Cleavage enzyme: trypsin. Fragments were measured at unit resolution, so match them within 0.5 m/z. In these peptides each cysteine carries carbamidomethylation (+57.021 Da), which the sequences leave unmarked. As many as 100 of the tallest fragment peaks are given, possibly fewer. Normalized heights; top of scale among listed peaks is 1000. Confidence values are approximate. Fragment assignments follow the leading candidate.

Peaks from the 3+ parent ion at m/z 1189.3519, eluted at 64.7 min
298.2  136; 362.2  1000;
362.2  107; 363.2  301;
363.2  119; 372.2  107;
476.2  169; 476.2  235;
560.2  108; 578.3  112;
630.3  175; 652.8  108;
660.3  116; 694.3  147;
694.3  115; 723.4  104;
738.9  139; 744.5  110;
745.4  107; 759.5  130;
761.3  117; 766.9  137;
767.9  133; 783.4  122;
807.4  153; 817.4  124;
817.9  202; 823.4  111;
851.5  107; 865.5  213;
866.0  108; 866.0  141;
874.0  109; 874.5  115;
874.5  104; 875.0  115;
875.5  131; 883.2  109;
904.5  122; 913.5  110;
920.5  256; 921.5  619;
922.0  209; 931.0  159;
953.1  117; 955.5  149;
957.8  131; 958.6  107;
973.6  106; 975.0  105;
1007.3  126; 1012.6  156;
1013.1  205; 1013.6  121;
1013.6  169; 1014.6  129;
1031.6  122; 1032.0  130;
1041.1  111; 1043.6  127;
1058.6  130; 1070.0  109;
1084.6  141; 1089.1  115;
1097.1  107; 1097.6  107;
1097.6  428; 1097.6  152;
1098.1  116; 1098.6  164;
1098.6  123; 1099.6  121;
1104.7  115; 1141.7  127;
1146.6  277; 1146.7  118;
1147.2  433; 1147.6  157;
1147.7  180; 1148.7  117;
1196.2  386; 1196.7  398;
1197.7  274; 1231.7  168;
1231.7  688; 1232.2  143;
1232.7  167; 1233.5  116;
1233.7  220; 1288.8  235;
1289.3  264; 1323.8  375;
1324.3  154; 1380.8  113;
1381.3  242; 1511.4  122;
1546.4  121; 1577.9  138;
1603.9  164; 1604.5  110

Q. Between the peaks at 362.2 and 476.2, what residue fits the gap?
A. Delta = 114.0; match: asparagine (N) (residue mass 114.0).

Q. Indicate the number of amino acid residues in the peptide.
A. A total of 33 residues.

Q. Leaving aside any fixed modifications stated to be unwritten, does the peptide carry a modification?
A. Yes. Modification entry: oxidation on M12.

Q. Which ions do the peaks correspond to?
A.
362.2 → y3+
476.2 → y4+
694.3 → y6+
807.4 → y7+
920.5 → y8+
1104.7 → y10+
766.9 → b14++
823.4 → b15++
874.0 → b16++
1097.6 → b20++
1146.6 → b21++
1196.7 → b22++
1231.7 → b23++
1323.8 → b25++
973.6 → y9-H2O+
921.5 → b17-H2O++

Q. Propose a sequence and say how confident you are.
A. IRGTLLLSLAFM(ox)EALTIYGLVVALAIIFANPFV (0.99)